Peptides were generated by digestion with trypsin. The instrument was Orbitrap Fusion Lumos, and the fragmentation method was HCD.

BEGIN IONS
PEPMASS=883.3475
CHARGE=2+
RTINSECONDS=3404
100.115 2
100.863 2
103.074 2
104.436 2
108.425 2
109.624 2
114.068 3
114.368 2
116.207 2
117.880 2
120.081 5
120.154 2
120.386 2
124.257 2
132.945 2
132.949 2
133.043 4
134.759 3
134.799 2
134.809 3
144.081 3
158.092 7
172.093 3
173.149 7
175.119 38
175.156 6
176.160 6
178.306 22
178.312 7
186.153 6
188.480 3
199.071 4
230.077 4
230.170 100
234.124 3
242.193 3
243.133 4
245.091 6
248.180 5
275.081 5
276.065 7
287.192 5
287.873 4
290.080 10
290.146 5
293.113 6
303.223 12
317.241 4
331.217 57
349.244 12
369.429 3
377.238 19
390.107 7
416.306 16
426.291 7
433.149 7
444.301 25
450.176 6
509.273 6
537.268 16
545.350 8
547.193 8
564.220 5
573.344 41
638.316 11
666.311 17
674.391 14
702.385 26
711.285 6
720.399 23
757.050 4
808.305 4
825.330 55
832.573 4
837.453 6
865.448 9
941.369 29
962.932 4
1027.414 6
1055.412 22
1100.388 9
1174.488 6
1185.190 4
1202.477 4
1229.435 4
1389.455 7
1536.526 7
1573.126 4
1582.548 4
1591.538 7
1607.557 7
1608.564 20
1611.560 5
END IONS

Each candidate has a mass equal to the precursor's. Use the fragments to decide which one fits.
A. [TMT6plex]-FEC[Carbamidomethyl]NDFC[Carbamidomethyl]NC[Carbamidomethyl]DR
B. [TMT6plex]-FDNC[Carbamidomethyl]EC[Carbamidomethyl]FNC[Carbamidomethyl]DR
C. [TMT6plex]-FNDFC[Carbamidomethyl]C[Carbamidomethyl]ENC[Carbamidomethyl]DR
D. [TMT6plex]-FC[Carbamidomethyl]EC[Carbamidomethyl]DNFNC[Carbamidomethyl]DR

Answer: D
Matches among the b and y ions: 9 for A, 9 for B, 7 for C and 15 for D.

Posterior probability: 0.99
Peak identities: Imm-F at 120.081 | Imm-C(cam) at 133.043 | y1-NH3+ at 158.092 | y1+ at 175.119 | whole tag at 230.170 | y2+ at 290.146 | a1+ at 349.244 | b1+ at 377.238 | C[Carbamidomethyl]DN internal at 390.107 | y3-NH3+ at 433.149 | y3+ at 450.176 | a2+ at 509.273 | b2+ at 537.268 | y4-NH3+ at 547.193 | y4+ at 564.220 | a3+ at 638.316 | b3+ at 666.311 | y5+ at 711.285 | y6-NH3+ at 808.305 | y6+ at 825.330 | b5+ at 941.369 | a6+ at 1027.414 | b6+ at 1055.412 | y8+ at 1100.388 | a7+ at 1174.488 | b7+ at 1202.477 | y9+ at 1229.435 | y10+ at 1389.455